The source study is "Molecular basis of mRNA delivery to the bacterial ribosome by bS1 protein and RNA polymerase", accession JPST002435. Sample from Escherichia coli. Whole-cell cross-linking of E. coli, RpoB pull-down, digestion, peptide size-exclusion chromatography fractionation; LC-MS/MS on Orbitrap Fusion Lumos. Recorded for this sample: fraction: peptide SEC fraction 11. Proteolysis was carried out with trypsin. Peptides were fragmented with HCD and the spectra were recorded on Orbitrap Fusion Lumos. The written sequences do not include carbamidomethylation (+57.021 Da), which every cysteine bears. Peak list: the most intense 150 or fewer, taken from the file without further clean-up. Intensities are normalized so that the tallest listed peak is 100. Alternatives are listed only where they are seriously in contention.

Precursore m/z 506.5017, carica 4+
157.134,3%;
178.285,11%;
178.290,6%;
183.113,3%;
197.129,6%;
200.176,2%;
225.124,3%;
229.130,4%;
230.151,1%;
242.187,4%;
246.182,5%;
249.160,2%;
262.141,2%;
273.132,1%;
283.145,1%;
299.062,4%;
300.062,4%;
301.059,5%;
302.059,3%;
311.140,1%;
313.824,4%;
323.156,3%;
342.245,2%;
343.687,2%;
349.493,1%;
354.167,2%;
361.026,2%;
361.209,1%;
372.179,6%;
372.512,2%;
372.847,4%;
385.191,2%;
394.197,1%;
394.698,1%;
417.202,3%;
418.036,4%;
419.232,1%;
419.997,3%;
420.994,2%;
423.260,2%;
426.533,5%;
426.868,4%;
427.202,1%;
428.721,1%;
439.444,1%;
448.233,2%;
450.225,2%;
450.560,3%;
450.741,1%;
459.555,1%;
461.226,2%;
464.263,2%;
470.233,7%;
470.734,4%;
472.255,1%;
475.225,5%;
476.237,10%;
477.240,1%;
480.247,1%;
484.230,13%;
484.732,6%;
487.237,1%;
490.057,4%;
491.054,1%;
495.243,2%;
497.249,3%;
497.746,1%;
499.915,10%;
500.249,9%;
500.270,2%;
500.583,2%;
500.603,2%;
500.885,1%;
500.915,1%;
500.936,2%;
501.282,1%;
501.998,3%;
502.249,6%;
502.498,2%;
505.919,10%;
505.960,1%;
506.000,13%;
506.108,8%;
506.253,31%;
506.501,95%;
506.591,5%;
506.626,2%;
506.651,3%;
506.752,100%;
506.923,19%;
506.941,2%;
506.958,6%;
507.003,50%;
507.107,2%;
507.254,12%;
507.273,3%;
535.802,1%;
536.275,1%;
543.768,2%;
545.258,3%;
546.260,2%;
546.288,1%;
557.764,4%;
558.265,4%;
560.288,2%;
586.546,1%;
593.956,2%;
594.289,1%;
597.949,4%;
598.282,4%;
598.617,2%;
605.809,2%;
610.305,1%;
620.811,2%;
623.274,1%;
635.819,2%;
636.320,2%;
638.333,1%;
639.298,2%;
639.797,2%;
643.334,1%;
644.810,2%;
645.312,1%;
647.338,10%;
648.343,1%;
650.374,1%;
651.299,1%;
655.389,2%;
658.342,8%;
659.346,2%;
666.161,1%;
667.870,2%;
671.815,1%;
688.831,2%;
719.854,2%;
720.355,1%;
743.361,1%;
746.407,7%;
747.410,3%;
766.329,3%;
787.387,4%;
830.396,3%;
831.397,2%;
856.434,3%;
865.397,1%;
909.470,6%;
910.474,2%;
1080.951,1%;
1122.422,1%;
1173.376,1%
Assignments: 506.501 p^4, 484.230 b9^2, 647.338 y6, 746.407 y7, 484.732 b9^2+i, 502.249 p-17^4, 909.470 y8, 475.225 b9-18^2, 426.533 b11^3, 557.764 b10^2, 558.265 b10^2+i, 426.868 b11^3+i, 830.396 b8, 501.998 p-18^4, 747.410 y7+i, 323.156 b9^3, 639.797 b11^2+i, 719.854 y13^2, 910.474 y8+i, 639.298 b11^2, 688.831 b12^2, 502.498 p-17^4+i, 461.226 y12^3, 448.233 b4, 831.397 b8+i, 546.288 y5, 720.355 y13^2+i, 459.555 b12^3, 743.361 b7, 427.202 b11^3+2i, 648.343 y6+i
Proposed sequence: RYGAHGTSHFYVTQEAAK
Estimated confidence: firm
Competing matches: nothing close
Modifications: none; Molecular formula: C90H131N27O27; Monoisotopic mass: 2021.9708 Da; Mass error: +3.4 ppm; Explained intensity: 28%; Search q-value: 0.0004; Measured neutral mass: 2021.978 Da; Residues whose order the peaks leave open: R1-A4, Q14-K18